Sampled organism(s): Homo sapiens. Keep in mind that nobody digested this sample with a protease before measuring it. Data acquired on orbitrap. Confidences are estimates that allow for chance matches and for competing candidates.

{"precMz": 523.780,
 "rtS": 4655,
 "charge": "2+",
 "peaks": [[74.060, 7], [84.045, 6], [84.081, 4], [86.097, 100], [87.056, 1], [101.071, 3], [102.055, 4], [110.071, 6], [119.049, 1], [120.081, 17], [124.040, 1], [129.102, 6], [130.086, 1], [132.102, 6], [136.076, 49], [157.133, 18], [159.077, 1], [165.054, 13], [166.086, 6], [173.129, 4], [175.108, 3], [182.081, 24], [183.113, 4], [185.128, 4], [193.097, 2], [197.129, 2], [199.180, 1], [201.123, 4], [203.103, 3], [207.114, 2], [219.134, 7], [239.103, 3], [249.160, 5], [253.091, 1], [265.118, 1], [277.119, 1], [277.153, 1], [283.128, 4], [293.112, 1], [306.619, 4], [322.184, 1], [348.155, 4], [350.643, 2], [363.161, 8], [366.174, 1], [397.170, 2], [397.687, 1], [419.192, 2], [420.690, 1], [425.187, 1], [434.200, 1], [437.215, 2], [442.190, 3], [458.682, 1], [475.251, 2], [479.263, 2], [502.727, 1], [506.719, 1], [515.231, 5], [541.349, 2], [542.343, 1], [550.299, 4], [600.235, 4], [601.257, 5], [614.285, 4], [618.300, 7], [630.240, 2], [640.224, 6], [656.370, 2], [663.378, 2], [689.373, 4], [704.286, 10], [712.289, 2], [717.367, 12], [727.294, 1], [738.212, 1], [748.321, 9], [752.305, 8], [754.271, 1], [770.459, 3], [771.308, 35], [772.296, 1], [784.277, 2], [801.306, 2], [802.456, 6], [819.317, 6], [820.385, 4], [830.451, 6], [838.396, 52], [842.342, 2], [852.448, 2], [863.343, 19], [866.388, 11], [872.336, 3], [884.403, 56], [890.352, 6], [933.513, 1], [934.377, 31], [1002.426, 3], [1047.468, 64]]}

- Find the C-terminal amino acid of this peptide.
  Y, tyrosine.

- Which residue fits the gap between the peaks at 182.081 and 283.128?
  The gap equals 101.047 and corresponds to threonine (T), which has a residue mass of 101.048.

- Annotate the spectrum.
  [(182.08, "y1"), (283.13, "y2"), (185.13, "b2"), (322.18, "b3"), (437.22, "b4"), (550.30, "b5"), (663.38, "b6"), (265.12, "y2-H2O"), (479.26, "y8-H2O²⁺"), (157.13, "a2"), (366.17, "int(LHD)"), (74.06, "immonium T"), (86.10, "immonium L/I"), (110.07, "immonium H"), (136.08, "immonium Y")]

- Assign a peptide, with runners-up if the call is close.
  ALHDLLTTY [near certain]

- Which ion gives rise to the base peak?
  You are looking at immonium L/I at m/z 86.097, which corresponds to the immonium ion of leucine or isoleucine.